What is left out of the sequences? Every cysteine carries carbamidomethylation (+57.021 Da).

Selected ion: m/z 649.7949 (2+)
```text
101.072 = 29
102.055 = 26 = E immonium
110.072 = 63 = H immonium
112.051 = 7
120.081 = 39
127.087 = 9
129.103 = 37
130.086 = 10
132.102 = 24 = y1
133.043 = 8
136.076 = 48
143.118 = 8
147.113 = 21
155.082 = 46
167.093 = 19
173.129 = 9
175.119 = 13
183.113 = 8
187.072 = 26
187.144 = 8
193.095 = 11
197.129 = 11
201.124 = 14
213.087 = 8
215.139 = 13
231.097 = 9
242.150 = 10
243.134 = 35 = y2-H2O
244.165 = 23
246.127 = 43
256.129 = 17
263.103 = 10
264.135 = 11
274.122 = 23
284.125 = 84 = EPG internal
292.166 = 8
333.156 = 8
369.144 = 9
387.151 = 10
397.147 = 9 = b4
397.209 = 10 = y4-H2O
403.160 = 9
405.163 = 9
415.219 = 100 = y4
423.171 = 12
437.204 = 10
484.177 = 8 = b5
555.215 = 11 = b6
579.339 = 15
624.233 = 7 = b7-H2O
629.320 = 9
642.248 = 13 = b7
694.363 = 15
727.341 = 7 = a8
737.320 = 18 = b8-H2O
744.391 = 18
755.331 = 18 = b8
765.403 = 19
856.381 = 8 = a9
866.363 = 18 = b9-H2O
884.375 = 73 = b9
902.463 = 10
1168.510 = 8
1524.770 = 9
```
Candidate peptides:
1. GSDHSASLEPGEL: secure, 99%
Modifications: none
Chemical formula: C53H83N15O23
Matched intensity: 42%
Bond coverage: 7 of 12
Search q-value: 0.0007
From protein: N-acetylneuraminate-9-phosphate synthase (Nans, Q99J77)
Residues: 247-259
Termini: one end was not made by the enzyme
Residues whose order the peaks leave open: G1-H4, P10-E12

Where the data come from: Taxon: Mus musculus. The sample: strain: NOD; material: pancreatic islets. Enzymatic digestion was performed using trypsin. Instrument used: timsTOF. Fragments with a clear isotope pattern were recalculated as singly charged ions.